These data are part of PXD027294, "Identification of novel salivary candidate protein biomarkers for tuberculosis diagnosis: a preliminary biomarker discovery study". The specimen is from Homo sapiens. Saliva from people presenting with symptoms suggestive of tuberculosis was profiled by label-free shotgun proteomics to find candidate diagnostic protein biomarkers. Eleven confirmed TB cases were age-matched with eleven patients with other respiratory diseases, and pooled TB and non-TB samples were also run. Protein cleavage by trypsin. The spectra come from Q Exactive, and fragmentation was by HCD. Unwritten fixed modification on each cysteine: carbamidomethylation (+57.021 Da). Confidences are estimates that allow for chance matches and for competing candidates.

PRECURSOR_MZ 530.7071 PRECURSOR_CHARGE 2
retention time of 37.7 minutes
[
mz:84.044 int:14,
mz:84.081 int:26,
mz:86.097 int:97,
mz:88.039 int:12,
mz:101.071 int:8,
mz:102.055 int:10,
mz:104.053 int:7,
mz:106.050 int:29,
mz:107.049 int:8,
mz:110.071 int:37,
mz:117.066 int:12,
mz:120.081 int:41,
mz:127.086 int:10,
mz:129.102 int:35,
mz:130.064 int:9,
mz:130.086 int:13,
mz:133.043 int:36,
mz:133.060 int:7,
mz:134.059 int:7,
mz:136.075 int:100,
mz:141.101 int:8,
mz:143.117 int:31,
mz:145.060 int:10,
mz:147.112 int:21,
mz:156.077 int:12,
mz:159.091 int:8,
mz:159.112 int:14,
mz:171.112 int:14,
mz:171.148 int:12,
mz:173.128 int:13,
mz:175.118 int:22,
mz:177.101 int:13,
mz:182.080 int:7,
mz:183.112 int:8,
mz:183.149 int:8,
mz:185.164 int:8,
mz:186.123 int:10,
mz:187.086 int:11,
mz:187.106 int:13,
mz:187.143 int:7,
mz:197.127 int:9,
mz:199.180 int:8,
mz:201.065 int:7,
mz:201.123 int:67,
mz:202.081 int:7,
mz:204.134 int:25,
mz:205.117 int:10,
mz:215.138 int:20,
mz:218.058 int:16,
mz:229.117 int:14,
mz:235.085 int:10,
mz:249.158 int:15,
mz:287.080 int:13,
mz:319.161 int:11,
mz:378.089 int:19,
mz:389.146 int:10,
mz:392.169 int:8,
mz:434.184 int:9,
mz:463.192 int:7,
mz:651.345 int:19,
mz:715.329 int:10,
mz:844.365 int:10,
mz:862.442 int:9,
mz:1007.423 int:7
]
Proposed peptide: no reliable match
Measured neutral mass: 1059.400 Da